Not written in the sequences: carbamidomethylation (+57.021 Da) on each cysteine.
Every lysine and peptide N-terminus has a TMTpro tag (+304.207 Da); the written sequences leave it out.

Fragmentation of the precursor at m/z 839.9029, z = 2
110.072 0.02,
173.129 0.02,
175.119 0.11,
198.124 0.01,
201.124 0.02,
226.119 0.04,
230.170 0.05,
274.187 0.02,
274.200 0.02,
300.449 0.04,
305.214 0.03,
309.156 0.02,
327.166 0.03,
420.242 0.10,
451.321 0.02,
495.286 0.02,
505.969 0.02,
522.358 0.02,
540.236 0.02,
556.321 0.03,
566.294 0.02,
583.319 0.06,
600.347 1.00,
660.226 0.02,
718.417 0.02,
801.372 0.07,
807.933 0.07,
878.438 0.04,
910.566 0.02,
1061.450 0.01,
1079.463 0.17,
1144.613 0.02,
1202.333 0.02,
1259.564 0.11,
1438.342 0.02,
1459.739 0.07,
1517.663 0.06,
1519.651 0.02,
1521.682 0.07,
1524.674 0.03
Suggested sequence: DHEDYDPQTVR 0.99
Mods: only the fixed ones
Calculated mass: 1677.7919 Da
Mass error: -0.4 ppm
Bonds covered: 5 of 10
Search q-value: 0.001
Matched peaks:
110.072 0.02 (immonium H),
173.129 0.02 (internal TV-CO),
175.119 0.11 (y1),
198.124 0.01 (internal PQ-CO),
201.124 0.02 (internal TV),
226.119 0.04 (internal PQ),
230.170 0.05 (?),
274.187 0.02 (y2),
274.200 0.02 (?),
300.449 0.04 (?),
305.214 0.03 (intact tag),
309.156 0.02 (internal PQT-H2O),
327.166 0.03 (internal PQT),
420.242 0.10 (b1),
451.321 0.02 (?),
495.286 0.02 (?),
505.969 0.02 (?),
522.358 0.02 (?),
540.236 0.02 (b6++),
556.321 0.03 (?),
566.294 0.02 (?),
583.319 0.06 (y5-NH3),
600.347 1.00 (y5),
660.226 0.02 (?),
718.417 0.02 (?),
801.372 0.07 (b4),
807.933 0.07 (?),
878.438 0.04 (y7),
910.566 0.02 (?),
1061.450 0.01 (b6-H2O),
1079.463 0.17 (b6),
1144.613 0.02 (?),
1202.333 0.02 (?),
1259.564 0.11 (y10),
1438.342 0.02 (?),
1459.739 0.07 (?),
1517.663 0.06 (?),
1519.651 0.02 (?),
1521.682 0.07 (?),
1524.674 0.03 (?)

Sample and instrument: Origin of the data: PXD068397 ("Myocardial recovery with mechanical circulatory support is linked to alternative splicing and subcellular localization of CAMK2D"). The sample under study is from Homo sapiens. Enzyme used for proteolysis: trypsin. Instrument used: Q Exactive HF-X. The peak lists were processed by MaxQuant, which moves fragments of known charge to their 1+ m/z.